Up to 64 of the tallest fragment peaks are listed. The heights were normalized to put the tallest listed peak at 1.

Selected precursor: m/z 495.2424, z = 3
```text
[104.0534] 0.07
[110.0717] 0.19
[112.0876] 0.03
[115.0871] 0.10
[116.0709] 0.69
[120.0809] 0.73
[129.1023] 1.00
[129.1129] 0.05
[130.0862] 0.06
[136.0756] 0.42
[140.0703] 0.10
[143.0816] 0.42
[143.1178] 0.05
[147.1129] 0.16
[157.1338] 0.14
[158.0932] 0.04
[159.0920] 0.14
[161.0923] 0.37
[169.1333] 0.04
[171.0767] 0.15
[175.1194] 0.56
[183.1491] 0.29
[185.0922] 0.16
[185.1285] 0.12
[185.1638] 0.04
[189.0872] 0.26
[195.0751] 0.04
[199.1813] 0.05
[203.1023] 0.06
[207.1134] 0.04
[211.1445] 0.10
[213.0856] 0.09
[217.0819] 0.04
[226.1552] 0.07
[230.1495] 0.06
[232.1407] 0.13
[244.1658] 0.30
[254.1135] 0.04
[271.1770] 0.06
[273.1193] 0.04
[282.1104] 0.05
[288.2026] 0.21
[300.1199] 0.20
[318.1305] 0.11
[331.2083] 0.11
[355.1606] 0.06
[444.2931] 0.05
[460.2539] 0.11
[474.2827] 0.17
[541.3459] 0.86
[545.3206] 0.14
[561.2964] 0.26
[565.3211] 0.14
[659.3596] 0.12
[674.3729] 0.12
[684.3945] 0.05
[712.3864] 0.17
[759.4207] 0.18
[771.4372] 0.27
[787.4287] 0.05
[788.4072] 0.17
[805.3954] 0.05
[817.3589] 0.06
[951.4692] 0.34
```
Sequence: STDTKYENAWIR, probability 0.99
Mods: none; Bond coverage: 8 of 11; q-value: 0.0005; Order not fixed by the main ion series: S1-T2, D3-K5
Identified fragments: 112.0876 [R-NH3 immonium]; 129.1129 [R immonium]; 136.0756 [Y immonium]; 158.0932 [y1-NH3]; 159.0920 [W immonium]; 161.0923 [a2]; 171.0767 [b2-H2O]; 175.1194 [y1]; 189.0872 [b2]; 271.1770 [y2-NH3]; 288.2026 [y2]; 300.1199 [int TDT-H2O]; 318.1305 [int TDT]; 474.2827 [y3]; 545.3206 [y4]; 659.3596 [y5]; 788.4072 [y6]; 951.4692 [y7]

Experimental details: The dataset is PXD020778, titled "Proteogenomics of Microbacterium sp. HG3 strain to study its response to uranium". Sampled organism(s): Microbacterium sp. The study examines the proteome of Microbacterium sp. HG3 exposed to 10 µM uranyl nitrate compared with unexposed control cultures. Samples were taken 30 min, 4 h and 24 h after exposure, and spectra were searched against a protein database derived from the strain's complete genome. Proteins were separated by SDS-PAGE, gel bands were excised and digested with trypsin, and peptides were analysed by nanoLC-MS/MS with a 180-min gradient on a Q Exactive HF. Sample conditions: strain: HG3. Protein digestion was performed with trypsin. Mass spectrometer: Q Exactive HF.